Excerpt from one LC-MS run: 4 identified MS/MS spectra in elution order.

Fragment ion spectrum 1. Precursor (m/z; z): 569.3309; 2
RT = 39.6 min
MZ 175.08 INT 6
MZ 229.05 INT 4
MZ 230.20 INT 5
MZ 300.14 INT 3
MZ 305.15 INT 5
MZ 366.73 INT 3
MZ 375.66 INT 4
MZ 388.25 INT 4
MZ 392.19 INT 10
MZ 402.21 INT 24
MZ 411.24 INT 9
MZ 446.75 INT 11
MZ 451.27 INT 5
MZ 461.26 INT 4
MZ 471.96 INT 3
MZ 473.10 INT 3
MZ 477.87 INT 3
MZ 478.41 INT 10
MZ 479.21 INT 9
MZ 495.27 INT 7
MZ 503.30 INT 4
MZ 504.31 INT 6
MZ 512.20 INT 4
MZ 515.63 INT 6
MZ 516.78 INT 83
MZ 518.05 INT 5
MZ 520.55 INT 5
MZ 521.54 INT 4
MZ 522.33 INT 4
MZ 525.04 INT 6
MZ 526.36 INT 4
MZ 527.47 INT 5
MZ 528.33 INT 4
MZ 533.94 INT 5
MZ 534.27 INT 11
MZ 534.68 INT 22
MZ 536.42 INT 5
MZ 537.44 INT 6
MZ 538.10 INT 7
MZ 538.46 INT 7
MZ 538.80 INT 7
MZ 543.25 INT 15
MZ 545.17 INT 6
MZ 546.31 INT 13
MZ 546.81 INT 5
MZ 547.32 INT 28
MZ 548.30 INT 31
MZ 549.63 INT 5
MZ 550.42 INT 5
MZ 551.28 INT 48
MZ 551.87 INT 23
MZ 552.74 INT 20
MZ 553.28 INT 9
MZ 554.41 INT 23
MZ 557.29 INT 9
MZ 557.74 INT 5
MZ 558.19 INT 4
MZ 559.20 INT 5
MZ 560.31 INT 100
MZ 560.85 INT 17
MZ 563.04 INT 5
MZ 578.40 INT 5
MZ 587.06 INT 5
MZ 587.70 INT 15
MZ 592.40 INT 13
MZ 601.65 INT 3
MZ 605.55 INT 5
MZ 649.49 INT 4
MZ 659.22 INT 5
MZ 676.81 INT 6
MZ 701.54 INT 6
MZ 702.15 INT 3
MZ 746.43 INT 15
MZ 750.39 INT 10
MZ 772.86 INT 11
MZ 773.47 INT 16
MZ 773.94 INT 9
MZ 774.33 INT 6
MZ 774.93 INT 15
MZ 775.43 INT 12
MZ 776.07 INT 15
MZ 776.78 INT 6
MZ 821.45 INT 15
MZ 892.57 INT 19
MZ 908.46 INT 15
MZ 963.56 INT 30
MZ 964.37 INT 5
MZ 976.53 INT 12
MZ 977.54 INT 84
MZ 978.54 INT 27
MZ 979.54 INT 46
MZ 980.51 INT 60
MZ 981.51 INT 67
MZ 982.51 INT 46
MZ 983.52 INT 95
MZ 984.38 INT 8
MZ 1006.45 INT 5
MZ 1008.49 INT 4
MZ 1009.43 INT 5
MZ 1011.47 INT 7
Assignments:
175.08: y1 +R
388.25: y4 +AAA
546.31: y6 +GT
746.43: y8 +SL
392.19: b1 +(tmtpro)-S
592.40: b3 +SL
649.49: b4 +G
750.39: b5 +T
821.45: b6 +A
892.57: b7 +A
963.56: b8 +A
300.14: y3-17
461.26: b2-18
451.27: a2
560.31: prec-18(2+)
964.37: b8 isotope
First choice: (tmtpro)-SSLGTAAAR
Probability correct: 0.95

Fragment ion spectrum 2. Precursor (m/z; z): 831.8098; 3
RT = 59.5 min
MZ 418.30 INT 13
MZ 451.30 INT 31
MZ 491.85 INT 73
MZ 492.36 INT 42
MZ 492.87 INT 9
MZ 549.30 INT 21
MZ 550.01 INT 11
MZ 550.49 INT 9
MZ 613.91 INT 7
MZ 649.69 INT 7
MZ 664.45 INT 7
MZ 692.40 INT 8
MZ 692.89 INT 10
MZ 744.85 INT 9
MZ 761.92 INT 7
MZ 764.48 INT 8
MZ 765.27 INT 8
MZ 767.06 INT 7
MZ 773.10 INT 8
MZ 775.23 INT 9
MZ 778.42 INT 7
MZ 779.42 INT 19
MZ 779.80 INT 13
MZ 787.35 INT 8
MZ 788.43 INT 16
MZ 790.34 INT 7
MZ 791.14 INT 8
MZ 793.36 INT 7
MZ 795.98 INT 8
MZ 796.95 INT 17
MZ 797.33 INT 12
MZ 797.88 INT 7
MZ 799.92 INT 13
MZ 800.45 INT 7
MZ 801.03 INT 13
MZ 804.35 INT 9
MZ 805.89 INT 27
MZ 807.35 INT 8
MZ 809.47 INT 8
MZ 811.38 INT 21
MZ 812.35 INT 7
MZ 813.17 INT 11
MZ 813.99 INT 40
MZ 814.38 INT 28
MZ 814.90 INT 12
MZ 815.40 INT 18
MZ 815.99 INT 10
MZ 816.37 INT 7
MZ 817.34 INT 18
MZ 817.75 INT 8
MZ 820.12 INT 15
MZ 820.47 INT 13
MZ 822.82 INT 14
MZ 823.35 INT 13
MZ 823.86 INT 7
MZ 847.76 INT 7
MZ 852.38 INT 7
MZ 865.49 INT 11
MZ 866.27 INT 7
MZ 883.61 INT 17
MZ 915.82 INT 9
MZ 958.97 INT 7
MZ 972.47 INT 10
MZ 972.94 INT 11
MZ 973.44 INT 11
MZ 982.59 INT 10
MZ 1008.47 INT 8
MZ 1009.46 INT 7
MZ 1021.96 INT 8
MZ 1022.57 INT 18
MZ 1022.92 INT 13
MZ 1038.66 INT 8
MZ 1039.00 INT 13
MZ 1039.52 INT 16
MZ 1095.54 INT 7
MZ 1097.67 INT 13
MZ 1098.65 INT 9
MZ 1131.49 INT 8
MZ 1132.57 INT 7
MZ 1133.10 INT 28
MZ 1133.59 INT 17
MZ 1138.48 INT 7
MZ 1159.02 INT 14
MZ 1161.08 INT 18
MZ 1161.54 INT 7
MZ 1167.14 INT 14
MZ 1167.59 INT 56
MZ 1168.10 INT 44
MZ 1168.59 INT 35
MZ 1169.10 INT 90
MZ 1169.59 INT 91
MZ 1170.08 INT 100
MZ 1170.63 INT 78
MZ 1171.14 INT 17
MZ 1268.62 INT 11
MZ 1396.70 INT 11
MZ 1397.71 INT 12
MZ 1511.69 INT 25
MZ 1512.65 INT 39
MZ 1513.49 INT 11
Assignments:
451.30: y1 +K(tmtpro)
883.61: y2 +K(tmtpro)
982.59: y3 +V
491.85: y3(2+)
1097.67: y4 +N(deam)
692.40: y7(2+) +SAQ
1039.00: y14(2+)
418.30: b1 +(tmtpro)-L
764.48: b4 +C(cam)SV
1268.62: b10
1396.70: b11 +Q
1511.69: b12 +N(deam)
1021.96: b14(2+) +VK(tmtpro)
796.95: b13-18(2+)
805.89: b13(2+) or y10-18(2+)
865.49: b5 or y11(2+)
1098.65: y4 isotope
1397.71: b11 isotope
First choice: (tmtpro)-LC(cam)SVTGSTSAQN(deam)VK(tmtpro)K(tmtpro)
Probability correct: 0.98

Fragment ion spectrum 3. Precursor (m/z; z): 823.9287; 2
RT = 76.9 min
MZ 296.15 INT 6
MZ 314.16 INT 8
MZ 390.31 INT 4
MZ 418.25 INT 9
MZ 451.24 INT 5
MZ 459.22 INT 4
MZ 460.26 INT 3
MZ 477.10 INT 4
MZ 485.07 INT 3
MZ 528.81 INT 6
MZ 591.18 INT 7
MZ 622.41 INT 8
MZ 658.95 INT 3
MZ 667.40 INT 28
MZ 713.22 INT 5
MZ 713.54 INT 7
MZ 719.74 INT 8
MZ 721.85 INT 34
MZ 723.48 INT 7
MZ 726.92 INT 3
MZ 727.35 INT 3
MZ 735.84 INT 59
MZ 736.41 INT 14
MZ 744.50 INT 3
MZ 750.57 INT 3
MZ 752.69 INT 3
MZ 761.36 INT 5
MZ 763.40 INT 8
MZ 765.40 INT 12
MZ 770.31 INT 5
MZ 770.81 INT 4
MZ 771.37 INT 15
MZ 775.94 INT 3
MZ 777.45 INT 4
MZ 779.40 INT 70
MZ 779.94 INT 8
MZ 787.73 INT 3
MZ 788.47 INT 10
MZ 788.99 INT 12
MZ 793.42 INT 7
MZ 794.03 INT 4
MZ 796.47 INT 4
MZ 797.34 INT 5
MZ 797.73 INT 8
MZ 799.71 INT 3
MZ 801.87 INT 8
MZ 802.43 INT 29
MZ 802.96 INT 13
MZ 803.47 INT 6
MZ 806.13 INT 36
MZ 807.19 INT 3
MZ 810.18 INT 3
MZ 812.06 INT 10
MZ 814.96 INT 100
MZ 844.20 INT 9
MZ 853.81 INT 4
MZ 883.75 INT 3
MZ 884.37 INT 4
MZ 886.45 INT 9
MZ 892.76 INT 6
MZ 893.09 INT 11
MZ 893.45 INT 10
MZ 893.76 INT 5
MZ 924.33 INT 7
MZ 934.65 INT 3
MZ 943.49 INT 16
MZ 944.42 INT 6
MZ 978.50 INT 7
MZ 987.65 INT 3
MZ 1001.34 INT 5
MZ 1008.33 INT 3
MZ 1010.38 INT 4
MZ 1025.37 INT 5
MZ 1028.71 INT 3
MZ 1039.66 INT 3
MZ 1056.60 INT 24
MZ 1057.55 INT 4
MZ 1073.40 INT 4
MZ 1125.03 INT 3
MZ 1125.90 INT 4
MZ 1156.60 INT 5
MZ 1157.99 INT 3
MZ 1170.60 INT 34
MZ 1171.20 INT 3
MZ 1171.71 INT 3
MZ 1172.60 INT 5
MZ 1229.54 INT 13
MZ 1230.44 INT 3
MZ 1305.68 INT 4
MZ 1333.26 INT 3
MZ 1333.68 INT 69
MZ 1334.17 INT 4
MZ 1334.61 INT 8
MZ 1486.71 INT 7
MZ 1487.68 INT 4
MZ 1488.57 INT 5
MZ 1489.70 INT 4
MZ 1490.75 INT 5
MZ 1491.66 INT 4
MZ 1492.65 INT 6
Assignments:
314.16: y3 +HSA
477.10: y4 +Y
591.18: y5 +N
761.36: y7 +GI
924.33: y8 +Y
1025.37: y9 +T
1172.60: y10 +F
1229.54: y11 +G
418.25: b1 +(tmtpro)-I
622.41: b3 +GF
723.48: b4 +T
886.45: b5 +Y
943.49: b6 +G
1056.60: b7 +I
1170.60: b8 +N
1333.68: b9 +Y
735.84: b10(2+) +H
779.40: b11(2+) +S
296.15: y3-18
459.22: y4-18
390.31: a1
1305.68: a9
814.96: prec-18(2+)
944.42: b6 isotope
1057.55: b7 isotope
1230.44: y11 isotope
First choice: (tmtpro)-IGFTYGINYHSA
Probability correct: 0.99

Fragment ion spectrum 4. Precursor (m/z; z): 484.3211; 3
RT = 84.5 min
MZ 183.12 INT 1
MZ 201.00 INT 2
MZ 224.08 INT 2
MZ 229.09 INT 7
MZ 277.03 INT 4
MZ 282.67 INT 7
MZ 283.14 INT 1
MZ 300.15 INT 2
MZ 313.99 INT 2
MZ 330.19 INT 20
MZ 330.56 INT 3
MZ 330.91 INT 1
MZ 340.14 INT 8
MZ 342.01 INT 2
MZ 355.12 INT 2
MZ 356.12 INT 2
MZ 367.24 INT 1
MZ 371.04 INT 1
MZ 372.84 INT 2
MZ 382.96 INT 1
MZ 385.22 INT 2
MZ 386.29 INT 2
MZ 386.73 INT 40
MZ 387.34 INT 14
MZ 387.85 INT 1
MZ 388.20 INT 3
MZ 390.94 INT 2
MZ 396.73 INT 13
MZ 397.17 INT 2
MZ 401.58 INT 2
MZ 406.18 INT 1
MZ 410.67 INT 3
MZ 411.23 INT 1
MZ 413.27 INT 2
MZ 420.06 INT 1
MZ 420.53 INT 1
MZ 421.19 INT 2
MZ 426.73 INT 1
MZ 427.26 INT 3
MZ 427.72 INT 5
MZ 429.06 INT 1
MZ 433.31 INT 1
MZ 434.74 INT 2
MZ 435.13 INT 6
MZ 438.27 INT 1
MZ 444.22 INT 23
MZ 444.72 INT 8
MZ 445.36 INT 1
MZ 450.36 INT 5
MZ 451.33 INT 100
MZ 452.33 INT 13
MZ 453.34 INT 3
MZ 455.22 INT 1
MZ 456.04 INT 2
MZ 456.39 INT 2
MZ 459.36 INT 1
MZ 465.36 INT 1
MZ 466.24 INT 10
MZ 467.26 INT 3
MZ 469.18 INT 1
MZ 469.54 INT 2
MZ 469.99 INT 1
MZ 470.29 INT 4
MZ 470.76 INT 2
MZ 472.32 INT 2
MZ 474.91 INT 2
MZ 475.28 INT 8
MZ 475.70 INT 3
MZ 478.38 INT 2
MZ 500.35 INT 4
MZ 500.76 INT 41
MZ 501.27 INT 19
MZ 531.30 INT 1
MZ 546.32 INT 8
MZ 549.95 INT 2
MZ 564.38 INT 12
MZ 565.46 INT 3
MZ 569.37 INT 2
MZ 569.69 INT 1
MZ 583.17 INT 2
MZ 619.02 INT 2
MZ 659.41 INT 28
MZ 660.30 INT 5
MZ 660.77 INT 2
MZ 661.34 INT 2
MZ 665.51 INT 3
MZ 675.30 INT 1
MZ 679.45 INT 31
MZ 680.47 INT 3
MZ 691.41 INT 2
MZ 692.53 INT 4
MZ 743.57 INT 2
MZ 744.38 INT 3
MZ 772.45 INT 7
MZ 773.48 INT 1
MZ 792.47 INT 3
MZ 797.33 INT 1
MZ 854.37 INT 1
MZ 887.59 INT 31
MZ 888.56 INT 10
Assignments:
451.33: y1 +K(tmtpro)
564.38: y2 +I
282.67: y2(2+)
679.45: y3 +D
340.14: y3(2+)
792.47: y4 +I
396.73: y4(2+)
546.32: b2 +(tmtpro)-QL
659.41: b3 +L
330.19: b3(2+)
772.45: b4 +I
386.73: b4(2+)
887.59: b5 +D
444.22: b5(2+)
500.76: b6(2+) +I
452.33: y1 isotope
565.46: y2 isotope
660.30: b3 isotope
680.47: y3 isotope
773.48: b4 isotope
888.56: b5 isotope
First choice: (tmtpro)-QLLIDIK(tmtpro)
Probability correct: 0.99

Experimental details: The sample originates from Streptomyces formicae. Conditions of this sample: material: whole-cell biomass; medium: SFM agar; time: 5 days growth. The peptides result from digestion with trypsin. The instrument was Orbitrap Eclipse, and the fragmentation method was CID. Fragment tolerance: 0.5 m/z.